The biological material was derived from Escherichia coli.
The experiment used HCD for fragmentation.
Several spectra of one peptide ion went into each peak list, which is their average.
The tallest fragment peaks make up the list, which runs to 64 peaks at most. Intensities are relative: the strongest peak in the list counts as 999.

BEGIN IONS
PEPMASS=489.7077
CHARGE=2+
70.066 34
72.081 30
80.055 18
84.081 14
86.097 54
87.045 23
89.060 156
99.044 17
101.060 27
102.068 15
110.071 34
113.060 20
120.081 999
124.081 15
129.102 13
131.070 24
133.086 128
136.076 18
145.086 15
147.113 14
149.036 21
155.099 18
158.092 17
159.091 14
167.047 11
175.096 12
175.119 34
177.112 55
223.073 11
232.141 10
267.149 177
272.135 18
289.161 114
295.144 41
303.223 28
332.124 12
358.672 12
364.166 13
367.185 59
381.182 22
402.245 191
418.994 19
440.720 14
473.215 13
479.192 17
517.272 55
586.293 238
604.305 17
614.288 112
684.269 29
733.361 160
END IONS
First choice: FFS[Phospho]DIGGR
Confidence: 0.99
PTMs: phosphorylation on S3 | Molecular formula: C41H60N11O15P | Calculated monoisotopic mass: 977.4008 Da | Intensity explained: 69% | Source protein: Uncharacterized protein YbiB (ybiB, P30177) | Species: Escherichia coli
Peak assignments:
86.097  imm. L/I
120.081  imm. F
158.092  y(1)-NH3
175.119  y(1)
232.141  y(2)
267.149  a(2)
272.135  y(3)-NH3
289.161  y(3)
295.144  b(2)
364.166  b(3)-H3PO4
367.185  y(7)-H3PO4 2+
402.245  y(4)
440.720  prec-H3PO4 2+
479.192  b(4)-H3PO4
517.272  y(5)
586.293  y(6)-H3PO4
684.269  y(6)
733.361  y(7)-H3PO4